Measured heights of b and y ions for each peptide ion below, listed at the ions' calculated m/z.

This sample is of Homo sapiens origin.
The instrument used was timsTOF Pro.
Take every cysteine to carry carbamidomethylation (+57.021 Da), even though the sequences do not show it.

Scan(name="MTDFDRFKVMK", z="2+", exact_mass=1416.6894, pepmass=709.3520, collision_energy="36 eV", peaks=[(1140.551,617,"b9+"),(1070.582,320,"y8+"),(1041.482,883,"b8+"),(766.319,375,"b6+"),(610.218,594,"b5+"),(377.222,1000,"y3+"),(348.122,469,"b3+")])

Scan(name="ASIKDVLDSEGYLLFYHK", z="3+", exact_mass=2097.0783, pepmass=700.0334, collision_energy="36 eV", peaks=[(1391.705,356,"b13+"),(1371.658,517,"y11+"),(1278.621,313,"b12+"),(1169.599,441,"y9+"),(1115.558,313,"b11+"),(1040.556,576,"y8+"),(970.512,322,"y16++"),(929.494,636,"b9+"),(842.462,220,"b8+"),(820.472,491,"y6+"),(727.435,669,"b7+"),(707.388,576,"y5+"),(639.814,848,"b12++"),(614.351,449,"b6+"),(594.303,1000,"y4+"),(529.772,831,"b10++"),(515.282,500,"b5+"),(447.235,856,"y3+"),(410.739,737,"y6++"),(297.655,76,"y4++"),(284.172,754,"y2+")])

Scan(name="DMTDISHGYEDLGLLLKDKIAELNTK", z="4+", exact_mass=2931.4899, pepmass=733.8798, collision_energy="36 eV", peaks=[(1264.479,107,"b11+"),(1159.668,311,"y10+"),(1067.094,748,"y19++"),(1031.573,379,"y9+"),(778.475,708,"y14++"),(749.964,980,"y13++"),(693.422,1000,"y12++"),(675.367,699,"y6+"),(663.265,748,"b6+"),(636.880,990,"y11++"),(604.330,602,"y5+"),(576.233,602,"b5+"),(475.287,495,"y4+"),(348.122,787,"b3+"),(338.187,456,"y6++"),(247.075,427,"b2+")])

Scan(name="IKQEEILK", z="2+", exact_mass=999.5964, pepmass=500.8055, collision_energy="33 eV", peaks=[(887.520,556,"y7+"),(759.425,1000,"y6+"),(741.414,132,"b6+"),(631.366,250,"y5+"),(502.324,694,"y4+"),(499.287,201,"b4+"),(370.245,549,"b3+")])

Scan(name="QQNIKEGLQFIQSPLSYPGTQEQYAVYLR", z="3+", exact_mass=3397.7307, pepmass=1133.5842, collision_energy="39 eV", peaks=[(1424.717,430,"y12+"),(1329.682,520,"y23++"),(1115.579,90,"b20++"),(1039.553,540,"b9+"),(988.018,740,"b17++"),(906.486,1000,"b16++"),(757.902,580,"b13++"),(741.389,910,"b6+"),(712.862,940,"y12++"),(635.825,880,"y10++"),(484.251,760,"b4+"),(451.266,560,"y3+")])

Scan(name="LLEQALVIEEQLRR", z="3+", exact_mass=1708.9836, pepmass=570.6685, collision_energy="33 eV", peaks=[(1155.684,92,"y9+"),(1042.600,149,"y8+"),(943.532,120,"y7+"),(830.448,183,"y6+"),(798.957,135,"y13++"),(742.415,1000,"y12++"),(701.405,191,"y5+"),(677.894,217,"y11++"),(613.864,205,"y10++"),(578.346,233,"y9++"),(572.363,157,"y4+"),(521.804,406,"y8++"),(356.218,187,"b3+"),(331.220,205,"y2+")])

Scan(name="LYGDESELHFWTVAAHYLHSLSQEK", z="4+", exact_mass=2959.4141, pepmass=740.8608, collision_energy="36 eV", peaks=[(1241.627,203,"y10+"),(1104.568,368,"y9+"),(958.986,737,"y16++"),(941.505,722,"y8+"),(885.452,519,"y15++"),(792.412,542,"y14++"),(692.354,489,"y12++"),(691.362,631,"y6+"),(621.317,1000,"y10++"),(596.269,368,"b10++"),(552.788,767,"y9++"),(276.155,466,"y2+")])

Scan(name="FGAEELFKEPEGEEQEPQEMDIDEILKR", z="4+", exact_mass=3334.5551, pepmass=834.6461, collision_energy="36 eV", peaks=[(1143.034,531,"y19++"),(1051.510,531,"b9+"),(1037.966,571,"b18++"),(922.467,599,"b8+"),(872.433,320,"y14++"),(794.372,395,"b7+"),(743.882,762,"y12++"),(647.304,279,"b6+"),(639.306,605,"b11++"),(631.326,143,"y10++"),(566.805,626,"y9++"),(526.258,1000,"b9++"),(416.298,619,"y3+")])

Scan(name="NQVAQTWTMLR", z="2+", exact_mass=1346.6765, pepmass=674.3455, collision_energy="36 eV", peaks=[(1105.582,567,"y9+"),(1006.514,613,"y8+"),(935.477,414,"y7+"),(807.418,288,"y6+"),(706.370,1000,"y5+"),(520.291,667,"y4+"),(342.177,522,"b3+"),(243.109,937,"b2+")])

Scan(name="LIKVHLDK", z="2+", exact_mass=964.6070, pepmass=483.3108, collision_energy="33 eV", peaks=[(852.530,682,"y7+"),(739.446,636,"y6+"),(611.351,1000,"y5+"),(591.398,167,"b5+"),(512.283,901,"y4+"),(454.339,470,"b4+"),(375.224,682,"y3+"),(262.140,667,"y2+")])

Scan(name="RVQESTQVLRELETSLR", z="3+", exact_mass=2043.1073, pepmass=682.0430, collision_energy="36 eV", peaks=[(1568.839,64,"b13+"),(944.510,322,"y16++"),(847.452,379,"y7+"),(835.447,821,"b14++"),(830.947,1000,"y14++"),(829.416,421,"b7+"),(784.923,929,"b13++"),(718.409,664,"y6+"),(605.325,343,"y5+"),(599.339,500,"b10++")])

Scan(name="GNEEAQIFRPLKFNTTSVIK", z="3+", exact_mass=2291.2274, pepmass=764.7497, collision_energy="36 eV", peaks=[(1247.736,262,"y11+"),(1073.568,278,"b19++"),(1061.089,374,"y18++"),(1045.506,449,"b9+"),(1037.599,112,"y9+"),(996.568,433,"y17++"),(932.046,802,"y16++"),(923.976,406,"b16++"),(909.504,396,"y8+"),(896.528,604,"y15++"),(873.452,251,"b15++"),(832.498,251,"y14++"),(775.956,588,"y13++"),(765.907,289,"b13++"),(742.337,214,"b7+"),(702.422,1000,"y12++"),(629.253,476,"b6+"),(547.345,385,"y5+"),(501.194,235,"b5+"),(446.297,604,"y4+"),(430.157,48,"b4+"),(301.114,492,"b3+")])

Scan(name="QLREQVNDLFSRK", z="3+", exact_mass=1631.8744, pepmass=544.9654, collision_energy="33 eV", peaks=[(983.490,511,"b8+"),(879.468,597,"y7+"),(765.425,1000,"y6+"),(754.421,140,"b6+"),(752.915,412,"y12++"),(696.373,471,"y11++"),(655.352,330,"b5+"),(650.398,317,"y5+"),(553.801,339,"y9++"),(537.314,285,"y4+"),(527.294,425,"b4+"),(390.246,425,"y3+"),(377.714,557,"b6++"),(325.703,398,"y5++")])